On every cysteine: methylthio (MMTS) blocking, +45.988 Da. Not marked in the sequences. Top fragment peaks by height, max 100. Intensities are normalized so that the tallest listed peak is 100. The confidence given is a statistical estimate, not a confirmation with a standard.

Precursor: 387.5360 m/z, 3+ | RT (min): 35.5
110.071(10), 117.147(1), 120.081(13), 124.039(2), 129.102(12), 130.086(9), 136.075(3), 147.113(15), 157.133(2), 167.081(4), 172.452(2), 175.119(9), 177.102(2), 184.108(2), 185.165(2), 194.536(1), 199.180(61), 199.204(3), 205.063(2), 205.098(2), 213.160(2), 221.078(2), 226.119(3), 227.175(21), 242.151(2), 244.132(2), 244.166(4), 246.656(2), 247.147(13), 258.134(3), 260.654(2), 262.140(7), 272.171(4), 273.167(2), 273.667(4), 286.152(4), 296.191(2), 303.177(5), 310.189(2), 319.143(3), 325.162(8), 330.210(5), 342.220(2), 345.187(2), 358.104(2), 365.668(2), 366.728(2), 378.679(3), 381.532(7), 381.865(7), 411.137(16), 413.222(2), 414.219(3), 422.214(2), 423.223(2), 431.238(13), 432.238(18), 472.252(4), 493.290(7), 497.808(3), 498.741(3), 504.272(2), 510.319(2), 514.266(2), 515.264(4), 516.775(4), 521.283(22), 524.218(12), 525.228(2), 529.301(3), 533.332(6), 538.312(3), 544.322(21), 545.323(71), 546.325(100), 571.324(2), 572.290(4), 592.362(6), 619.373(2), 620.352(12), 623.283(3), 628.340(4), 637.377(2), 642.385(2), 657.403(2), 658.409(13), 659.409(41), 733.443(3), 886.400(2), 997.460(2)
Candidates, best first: {"QGRPVVICDK": "99%"}
Elemental formula: C48H85N15O14S2; Precursor mass error: +1.7 ppm; Bonds covered: 6 of 9; From protein: Glutamine--fructose-6-phosphate aminotransferase [isomerizing] 1 (Gfpt1, P82808); Precursor neutral mass: 1159.586 Da; Stretches of unproven order: G2-V5
Matched peaks:
129.10: y(1)-H2O
130.09: y(1)-NH3
147.11: y(1)
244.13: y(2)-H2O
260.65: b(5)-H2O^2
262.14: y(2)
310.19: b(6)-H2O^2
325.16: b(3)-NH3
366.73: b(7)-H2O^2
381.53: precursor-H2O^3
381.87: precursor-NH3^3
411.14: y(3)
422.21: b(4)-NH3
498.74: b(9)-H2O^2
516.78: y(9)^2
521.28: b(5)-NH3
524.22: y(4)
538.31: b(5)
619.37: b(6)-H2O
620.35: b(6)-NH3
623.28: y(5)
637.38: b(6)
733.44: b(7)-NH3
997.46: b(9)-NH3

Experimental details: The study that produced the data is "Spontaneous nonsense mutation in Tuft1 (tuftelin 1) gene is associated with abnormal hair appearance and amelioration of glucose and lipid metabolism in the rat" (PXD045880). Species sampled: Rattus norvegicus. The sample: strain: BXH6 recombinant inbred; material: liver; genotype: Tuft1 nonsense mutant. Protein digestion was performed with trypsin. Tandem mass spectra were obtained on Orbitrap Exploris 480 by means of HCD fragmentation.